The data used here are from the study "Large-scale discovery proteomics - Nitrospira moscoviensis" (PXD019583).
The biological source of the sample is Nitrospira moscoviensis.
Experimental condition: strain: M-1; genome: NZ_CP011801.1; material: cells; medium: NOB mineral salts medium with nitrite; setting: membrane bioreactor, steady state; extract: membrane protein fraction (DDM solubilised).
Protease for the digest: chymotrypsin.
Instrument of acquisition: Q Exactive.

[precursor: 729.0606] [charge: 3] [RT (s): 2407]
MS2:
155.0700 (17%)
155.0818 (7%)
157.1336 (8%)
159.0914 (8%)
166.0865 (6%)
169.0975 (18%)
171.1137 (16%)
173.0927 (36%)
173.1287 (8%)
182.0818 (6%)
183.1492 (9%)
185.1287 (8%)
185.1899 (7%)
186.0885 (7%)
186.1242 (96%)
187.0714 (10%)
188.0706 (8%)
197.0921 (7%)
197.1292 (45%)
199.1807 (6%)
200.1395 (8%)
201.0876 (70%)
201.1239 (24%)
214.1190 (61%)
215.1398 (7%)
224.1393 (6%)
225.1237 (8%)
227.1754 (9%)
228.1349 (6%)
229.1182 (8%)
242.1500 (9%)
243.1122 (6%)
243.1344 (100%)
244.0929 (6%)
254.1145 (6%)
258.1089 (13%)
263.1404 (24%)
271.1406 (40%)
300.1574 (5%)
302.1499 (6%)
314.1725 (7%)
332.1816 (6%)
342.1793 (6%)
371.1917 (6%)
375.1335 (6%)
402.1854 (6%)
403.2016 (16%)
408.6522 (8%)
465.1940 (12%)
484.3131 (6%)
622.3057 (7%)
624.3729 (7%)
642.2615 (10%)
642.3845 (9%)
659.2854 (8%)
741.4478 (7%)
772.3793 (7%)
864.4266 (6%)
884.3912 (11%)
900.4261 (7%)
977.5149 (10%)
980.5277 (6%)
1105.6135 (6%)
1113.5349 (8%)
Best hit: NVGMGEAIQNVKLLESAVAEL
Conf.: 90%
Modified residues: none
Formula: C94H161N25O32S
Monoisotopic mass: 2184.1460 Da
Error: +6.4 ppm
Cleavages seen: 8 of 20
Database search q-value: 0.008
Protein: Large ribosomal subunit protein uL5 (rplE, A0A0K2G9J7)
Species: Nitrospira moscoviensis
Observed mass: 2184.160 Da
Residues whose order the peaks leave open: N1-V2, G5-A7, N10-V11, K12-V18, A19-L21
Peak labels:
243.1344  y2-H2O
186.1242  a2
201.0876  int(EA)
214.1190  b2
271.1406  b3
173.0927  int(EA-CO)
171.1137  int(AV)
258.1089  int(GEA)
977.5149  y19-H2O(2+)
642.2615  b7-NH3
187.0714  int(GE)
242.1500  int(IQ)
227.1754  int(LL)
1113.5349  b11
659.2854  b7
185.1287  int(AI)
157.1336  int(AI-CO)
197.0921  b2-NH3
772.3793  b8
900.4261  b9
314.1725  y3-H2O
375.1335  int(GMGE)
342.1793  int(QNV)
332.1816  y3
371.1917  int(GEAI)
254.1145  b3-NH3
199.1807  int(LL-CO)
484.3131  int(KLLE)
402.1854  b4
300.1574  int(VAE)